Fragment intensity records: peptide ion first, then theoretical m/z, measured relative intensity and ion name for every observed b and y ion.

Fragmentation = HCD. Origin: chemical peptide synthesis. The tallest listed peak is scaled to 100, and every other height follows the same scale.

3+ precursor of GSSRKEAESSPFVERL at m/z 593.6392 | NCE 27
132.10;4 (y1)
145.06;3 (b2)
288.20;4 (y2)
323.17;4 (b6^2)
332.19;2 (y5^2)
358.69;6 (b7^2)
380.72;99 (y6^2)
388.19;3 (b4)
417.25;10 (y3)
423.21;19 (b8^2)
424.24;12 (y7^2)
466.73;17 (b9^2)
510.24;37 (b10^2)
516.31;25 (y4)
558.77;7 (b11^2)
632.30;4 (b12^2)
645.33;5 (b6)
663.38;34 (y5)
681.84;2 (b13^2)
716.37;5 (b7)
746.36;1 (b14^2)
760.44;100 (y6)
817.93;2 (y14^2)
845.41;10 (b8)
847.47;15 (y7)
932.44;6 (b9)
934.50;18 (y8)
1019.48;21 (b10)
1063.54;3 (y9)

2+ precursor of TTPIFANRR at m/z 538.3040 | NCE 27
175.12;49 (y1)
203.10;9 (b2)
437.26;100 (y7^2)
451.25;4 (b8^2)
487.78;7 (y8^2)
516.30;65 (y4)
663.37;6 (y5)
873.51;24 (y7)
901.49;62 (b8)

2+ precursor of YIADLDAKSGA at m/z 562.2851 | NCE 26
147.08;1 (y2)
234.11;2 (y3)
277.15;41 (b2)
331.18;1 (y7^2)
348.19;7 (b3)
362.20;7 (y4)
424.21;1 (y9^2)
433.24;9 (y5)
463.22;8 (b4)
480.75;2 (y10^2)
548.27;16 (y6)
576.30;2 (b5)
661.35;13 (y7)
691.33;1 (b6)
762.37;1 (b7)
776.38;19 (y8)
847.42;100 (y9)
890.46;1 (b8)
960.50;5 (y10)
977.49;1 (b9)
1034.52;1 (b10)

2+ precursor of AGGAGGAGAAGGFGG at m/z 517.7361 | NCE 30
129.07;6 (b2)
133.06;100 (y2)
186.09;23 (b3)
257.12;14 (b4)
280.13;30 (y3)
314.15;13 (b5)
337.15;5 (y4)
371.17;13 (b6)
394.17;11 (y5)
442.20;17 (b7)
465.21;13 (y6)
499.23;15 (b8)
570.26;23 (b9)
593.27;8 (y8)
641.30;15 (b10)
698.32;9 (b11)
755.34;64 (b12)
778.35;7 (y11)
902.41;9 (b13)

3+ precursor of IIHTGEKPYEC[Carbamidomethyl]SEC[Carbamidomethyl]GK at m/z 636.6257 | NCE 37
147.11;21 (y1)
204.13;36 (y2)
227.18;7 (b2)
364.16;69 (y3)
364.23;49 (b3)
493.21;15 (y4)
565.22;24 (y9^2)
580.24;34 (y5)
629.27;14 (y10^2)
651.35;5 (b6)
693.79;4 (y11^2)
722.30;15 (y12^2)
740.27;50 (y6)
772.82;27 (y13^2)
779.44;5 (b7)
841.35;6 (y14^2)
869.31;48 (y7)
1032.38;36 (y8)
1129.43;100 (y9)
1257.52;7 (y10)
1443.59;5 (y12)

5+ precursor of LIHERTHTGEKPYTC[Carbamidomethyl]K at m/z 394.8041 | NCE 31
147.11;23 (y1)
307.14;51 (y2)
328.16;6 (y8^3)
334.66;100 (y5^2)
392.20;13 (b10^3)
398.70;8 (y6^2)
408.19;65 (y3)
491.74;22 (y8^2)
493.25;9 (y12^3)
536.26;41 (y13^3)
542.26;24 (y9^2)
571.25;60 (y4)
581.95;69 (y14^3)
661.31;13 (y11^2)
668.31;91 (y5)

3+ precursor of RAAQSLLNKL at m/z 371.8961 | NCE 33
132.10;100 (y1)
228.15;21 (b2)
260.20;56 (y2)
299.18;67 (b3)
374.24;34 (y3)
427.24;53 (b4)
487.32;38 (y4)
514.27;61 (b5)
627.36;13 (b6)

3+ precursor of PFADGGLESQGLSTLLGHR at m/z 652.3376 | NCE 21
175.12;7 (y1)
245.13;39 (b2)
298.19;2 (y5^2)
312.18;5 (y2)
316.17;18 (b3)
348.71;3 (y6^2)
369.20;30 (y3)
392.23;11 (y7^2)
431.19;18 (b4)
448.77;5 (y8^2)
477.28;8 (y9^2)
482.28;20 (y4)
488.21;3 (b5)
541.31;3 (y10^2)
545.24;3 (b6)
584.83;11 (y11^2)
595.37;10 (y5)
649.35;10 (y12^2)
658.32;10 (b7)
696.42;12 (y6)
705.89;3 (y13^2)
734.40;10 (y14^2)
762.91;32 (y15^2)
783.45;31 (y7)
787.36;11 (b8)
820.42;28 (y16^2)
855.94;100 (y17^2)
874.39;3 (b9)
890.95;4 (b18^2)
896.53;5 (y8)
929.48;26 (y18^2)
953.55;11 (y9)
1002.45;3 (b10)
1059.47;14 (b11)
1172.56;3 (b12)

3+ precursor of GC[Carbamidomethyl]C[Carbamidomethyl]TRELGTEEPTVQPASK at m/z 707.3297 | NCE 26
147.11;2 (y1)
218.06;8 (b2)
234.14;4 (y2)
305.18;1 (y3)
365.71;1 (y7^2)
378.09;1 (b3)
382.64;2 (b6^2)
402.23;36 (y4)
414.23;85 (y8^2)
439.19;4 (b7^2)
467.70;2 (b8^2)
478.76;2 (y9^2)
479.14;1 (b4)
518.22;8 (b9^2)
530.29;13 (y5)
543.28;1 (y10^2)
582.74;13 (b10^2)
622.31;1 (y12^2)
629.36;8 (y6)
635.24;4 (b5)
647.26;17 (b11^2)
695.79;2 (b12^2)
730.41;11 (y7)
746.31;2 (b13^2)
764.28;6 (b6)
795.85;2 (b14^2)
827.46;100 (y8)
859.88;2 (b15^2)
871.95;3 (y16^2)
877.37;17 (b7)
934.39;10 (b8)
951.96;9 (y17^2)
956.50;12 (y9)
1035.43;9 (b9)
1085.55;5 (y10)
1164.48;11 (b10)
1186.59;1 (y11)
1243.62;3 (y12)
1293.52;26 (b11)

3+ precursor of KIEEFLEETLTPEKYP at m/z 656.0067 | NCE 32
116.07;100 (y1)
242.19;2 (b2)
279.13;4 (y2)
317.17;12 (y5^2)
367.69;4 (y6^2)
407.23;3 (y3)
500.27;5 (b4)
536.27;3 (y4)
560.28;4 (b9^2)
633.32;19 (y5)
647.34;12 (b5)
734.37;9 (y6)
760.42;10 (b6)
780.40;3 (b13^2)
889.47;8 (b7)
1018.51;5 (b8)
1119.56;6 (b9)
1333.69;3 (b11)

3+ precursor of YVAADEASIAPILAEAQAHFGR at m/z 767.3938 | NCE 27
175.12;5 (y1)
232.14;11 (y2)
263.14;100 (b2)
334.18;63 (b3)
379.21;12 (y3)
393.70;2 (y7^2)
405.21;12 (b4)
493.74;3 (y9^2)
516.27;13 (y4)
520.24;11 (b5)
550.29;6 (y10^2)
587.30;13 (y5)
649.28;7 (b6)
655.35;75 (y12^2)
690.87;70 (y13^2)
715.36;11 (y6)
720.32;7 (b7)
747.41;25 (y14^2)
786.40;15 (y7)
790.93;54 (y15^2)
807.35;3 (b8)
826.45;45 (y16^2)
890.97;22 (y17^2)
915.44;17 (y8)
920.44;2 (b9)
948.48;37 (y18^2)
984.00;28 (y19^2)
986.48;21 (y9)
991.47;4 (b10)
1019.52;70 (y20^2)
1099.56;13 (y10)
1201.61;2 (b12)
1212.65;2 (y11)
1309.70;64 (y12)
1380.74;25 (y13)
1493.82;3 (y14)
1580.85;2 (y15)

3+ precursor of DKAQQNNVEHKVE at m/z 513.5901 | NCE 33
148.06;53 (y1)
222.12;2 (b4^2)
244.13;37 (b2)
247.13;21 (y2)
256.64;18 (y4^2)
286.15;4 (b5^2)
315.17;24 (b3)
321.17;8 (y5^2)
343.17;10 (b6^2)
370.70;19 (y6^2)
375.22;55 (y3)
400.19;35 (b7^2)
427.72;14 (y7^2)
443.22;21 (b4)
449.72;10 (b8^2)
484.74;11 (y8^2)
512.28;69 (y4)
548.77;16 (y9^2)
571.28;20 (b5)
582.77;6 (b10^2)
612.80;15 (y10^2)
641.33;78 (y5)
646.82;29 (b11^2)
648.32;100 (y11^2)
685.33;19 (b6)
696.35;13 (b12^2)
712.37;3 (y12^2)
740.39;23 (y6)
799.37;40 (b7)
854.44;11 (y7)
898.44;6 (b8)
968.48;10 (y8)
1027.48;3 (b9)
1096.54;6 (y9)